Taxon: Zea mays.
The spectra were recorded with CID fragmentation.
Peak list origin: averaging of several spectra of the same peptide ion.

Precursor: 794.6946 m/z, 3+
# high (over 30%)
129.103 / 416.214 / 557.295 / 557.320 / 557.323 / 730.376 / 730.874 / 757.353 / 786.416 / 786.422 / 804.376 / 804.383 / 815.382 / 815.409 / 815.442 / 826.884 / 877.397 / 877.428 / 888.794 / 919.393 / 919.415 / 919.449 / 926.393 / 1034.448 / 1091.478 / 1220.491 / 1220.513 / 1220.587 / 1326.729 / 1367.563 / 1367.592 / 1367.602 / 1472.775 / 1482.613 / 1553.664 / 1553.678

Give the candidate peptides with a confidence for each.
ATKDVNTVADFEGDDEENKRE
How sure: 99%

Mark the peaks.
{"b4+": 416.214, "y9+": 1091.478, "y12+": 1482.613, "y6+": 804.383, "y8+": 1034.448, "y10+": 1220.513, "y11+": 1367.563, "b7+": 730.376, "y14++": 826.884, "y15++": 877.397, "y7+": 919.415, "y13+": 1553.664}

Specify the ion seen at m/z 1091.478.
m/z 1091.478 corresponds to y9+, i.e. the last 9 residues (GDDEENKRE), charge 1+.

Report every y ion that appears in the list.
y6, y7, y8, y9, y10, y11, y12, y13, y14 and y15.

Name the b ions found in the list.
b4 and b7.